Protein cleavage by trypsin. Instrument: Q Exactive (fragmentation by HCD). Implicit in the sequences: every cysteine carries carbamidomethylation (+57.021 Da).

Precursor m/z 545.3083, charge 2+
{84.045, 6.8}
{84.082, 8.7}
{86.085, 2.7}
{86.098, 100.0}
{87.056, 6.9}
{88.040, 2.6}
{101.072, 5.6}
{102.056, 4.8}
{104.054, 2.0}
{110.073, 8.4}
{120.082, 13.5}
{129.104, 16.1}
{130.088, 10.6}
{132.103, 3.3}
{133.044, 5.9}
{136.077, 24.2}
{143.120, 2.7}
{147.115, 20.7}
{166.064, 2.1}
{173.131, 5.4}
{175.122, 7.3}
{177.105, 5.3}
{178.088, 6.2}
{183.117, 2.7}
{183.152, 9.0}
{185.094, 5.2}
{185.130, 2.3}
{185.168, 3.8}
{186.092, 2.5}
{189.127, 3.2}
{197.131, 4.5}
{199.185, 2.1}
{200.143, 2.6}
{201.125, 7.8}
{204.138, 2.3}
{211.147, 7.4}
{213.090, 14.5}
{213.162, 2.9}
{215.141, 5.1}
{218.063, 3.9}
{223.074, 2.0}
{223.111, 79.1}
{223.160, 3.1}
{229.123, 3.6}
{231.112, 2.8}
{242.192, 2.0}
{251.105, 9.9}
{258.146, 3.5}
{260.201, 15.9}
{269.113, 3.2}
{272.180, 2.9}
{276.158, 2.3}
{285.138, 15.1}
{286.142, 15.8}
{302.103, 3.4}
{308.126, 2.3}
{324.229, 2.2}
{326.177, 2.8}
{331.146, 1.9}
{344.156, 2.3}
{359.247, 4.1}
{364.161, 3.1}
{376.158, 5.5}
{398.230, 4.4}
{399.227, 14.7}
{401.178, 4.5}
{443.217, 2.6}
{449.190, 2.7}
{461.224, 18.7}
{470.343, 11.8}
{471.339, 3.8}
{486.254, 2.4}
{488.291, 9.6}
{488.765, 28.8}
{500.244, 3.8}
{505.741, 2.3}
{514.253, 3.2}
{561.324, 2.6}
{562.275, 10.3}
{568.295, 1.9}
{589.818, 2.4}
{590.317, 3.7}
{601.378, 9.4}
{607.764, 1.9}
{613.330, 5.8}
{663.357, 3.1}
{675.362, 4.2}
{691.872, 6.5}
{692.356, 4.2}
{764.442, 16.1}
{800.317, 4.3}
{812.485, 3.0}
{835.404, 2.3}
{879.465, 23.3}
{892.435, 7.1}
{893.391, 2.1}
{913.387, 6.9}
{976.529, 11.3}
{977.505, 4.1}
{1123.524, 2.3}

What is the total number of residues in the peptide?
Length: 9 residues.

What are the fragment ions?
m/z 84.05: imm(E-H2O)
m/z 86.10: imm(L/I)
m/z 88.04: imm(D)
m/z 102.06: imm(E)
m/z 136.08: imm(Y)
m/z 175.12: y(1)+
m/z 183.15: a(2)+
m/z 211.15: b(2)+
m/z 326.18: b(3)+
m/z 359.25: y(3)+
m/z 376.16: int. PDY
m/z 488.29: y(4)+
m/z 488.77: y(8)++
m/z 601.38: y(5)+
m/z 764.44: y(6)+
m/z 879.47: y(7)+
m/z 976.53: y(8)+

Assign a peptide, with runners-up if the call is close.
  LPDYLEIAR, 99%

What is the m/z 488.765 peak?
m/z 488.765 = y(8)++; the last 8 residues (PDYLEIAR), charge 2+.

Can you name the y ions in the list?
y1, y3, y4, y5, y6, y7 and y8.

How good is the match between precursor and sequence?
Against the calculated m/z of 545.3006, the error is +14.2 ppm.